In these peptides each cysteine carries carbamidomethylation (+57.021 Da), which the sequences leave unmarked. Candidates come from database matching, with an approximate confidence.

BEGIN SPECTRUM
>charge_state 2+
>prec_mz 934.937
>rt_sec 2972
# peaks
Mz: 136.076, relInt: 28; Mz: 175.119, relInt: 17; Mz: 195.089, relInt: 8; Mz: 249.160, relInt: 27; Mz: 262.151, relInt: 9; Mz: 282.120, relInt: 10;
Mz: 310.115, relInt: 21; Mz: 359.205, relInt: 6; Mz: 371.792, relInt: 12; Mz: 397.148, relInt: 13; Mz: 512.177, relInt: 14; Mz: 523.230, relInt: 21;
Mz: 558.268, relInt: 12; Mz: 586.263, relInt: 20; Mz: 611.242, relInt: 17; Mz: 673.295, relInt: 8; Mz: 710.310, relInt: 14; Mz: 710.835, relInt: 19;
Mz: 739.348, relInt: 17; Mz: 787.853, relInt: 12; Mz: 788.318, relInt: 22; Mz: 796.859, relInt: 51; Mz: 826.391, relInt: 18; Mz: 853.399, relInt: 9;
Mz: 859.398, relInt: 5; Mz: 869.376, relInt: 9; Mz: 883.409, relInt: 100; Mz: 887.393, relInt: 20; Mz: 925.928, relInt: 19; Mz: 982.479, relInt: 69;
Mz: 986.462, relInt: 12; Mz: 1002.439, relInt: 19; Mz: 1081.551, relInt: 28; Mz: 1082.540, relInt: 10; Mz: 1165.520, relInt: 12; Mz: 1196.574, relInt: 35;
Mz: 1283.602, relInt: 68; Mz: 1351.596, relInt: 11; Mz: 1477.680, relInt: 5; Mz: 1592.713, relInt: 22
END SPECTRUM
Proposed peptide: YIN[Deamidated]GHSDVVGGFVCTSR (confident)
Monoisotopic mass: 1867.8523 Da
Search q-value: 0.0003
Protein match: Cys/Met metabolism PLP-dependent enzyme (MXAN_2035, Q1DAQ9)
Organism: Myxococcus xanthus
Neutral mass: 1867.859 Da
Peak labels: 136.076 [imm(Y)]; 175.119 [y1]; 195.089 [int(GH)]; 249.160 [a2]; 262.151 [y2]; 282.120 [int(GHS)]; 310.115 [int(N[Deamidated]GH)]; 397.148 [int(N[Deamidated]GHS)]; 523.230 [y4]; 558.268 [a5]; 586.263 [b5]; 673.295 [b6]; 710.835 [y13++]; 739.348 [y14++]; 787.853 [y15-H2O++]; 788.318 [b7]; 796.859 [y15++]; 826.391 [y7]; 853.399 [y16++]; 859.398 [a8]; 869.376 [b8-H2O]; 883.409 [y8]; 887.393 [b8]; 925.928 [p-H2O++]; 982.479 [y9]; 986.462 [b9]; 1081.551 [y10]; 1196.574 [y11]; 1283.602 [y12]; 1477.680 [y14]; 1592.713 [y15]

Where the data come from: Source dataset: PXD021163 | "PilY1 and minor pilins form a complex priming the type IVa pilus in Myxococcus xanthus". organism=Myxococcus xanthus DK 1622. The sample: strain: DK1622 derivative. The proteins underwent trypsin digestion. MS instrument: Q Exactive.